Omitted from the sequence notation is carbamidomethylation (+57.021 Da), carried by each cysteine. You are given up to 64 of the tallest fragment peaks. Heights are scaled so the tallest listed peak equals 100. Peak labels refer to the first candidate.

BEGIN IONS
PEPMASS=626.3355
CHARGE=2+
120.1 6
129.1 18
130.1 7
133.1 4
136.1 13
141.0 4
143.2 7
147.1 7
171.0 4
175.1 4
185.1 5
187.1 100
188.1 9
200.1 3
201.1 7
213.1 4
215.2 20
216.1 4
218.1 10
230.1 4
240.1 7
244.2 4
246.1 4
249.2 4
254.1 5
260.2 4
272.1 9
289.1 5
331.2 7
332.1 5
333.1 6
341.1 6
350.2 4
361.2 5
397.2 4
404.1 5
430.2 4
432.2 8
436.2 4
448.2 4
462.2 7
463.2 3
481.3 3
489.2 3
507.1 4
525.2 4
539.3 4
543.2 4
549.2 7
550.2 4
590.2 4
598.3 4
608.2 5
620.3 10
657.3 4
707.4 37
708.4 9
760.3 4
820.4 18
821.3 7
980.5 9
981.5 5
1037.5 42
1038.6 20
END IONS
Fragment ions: 147.1 y1 +K, 260.2 y2 +I, 361.2 y3 +T, 462.2 y4 +T, 549.2 y5 +S, 620.3 y6 +A, 707.4 y7 +S, 820.4 y8 +I, 980.5 y9 +C, 1037.5 y10 +G, 215.2 b2 +TL, 272.1 b3 +G, 432.2 b4 +C, 129.1 y1-H2O, 254.1 b3-H2O, 187.1 a2, 244.2 a3, 404.1 a4, 708.4 y7 13C, 821.3 y8 13C, 981.5 y9 13C, 1038.6 y10 13C
Putative IDs:
  TLGCISASTTIK (99%)
Calculated mass: 1250.6540 Da | Precursor mass error: +1.9 ppm | Matched intensity: 64% | Neutral mass: 1250.656 Da

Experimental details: Biological source: Plasmodium berghei anka. Sample conditions: strain: ANKA. Fragment tolerance: 0.5 m/z.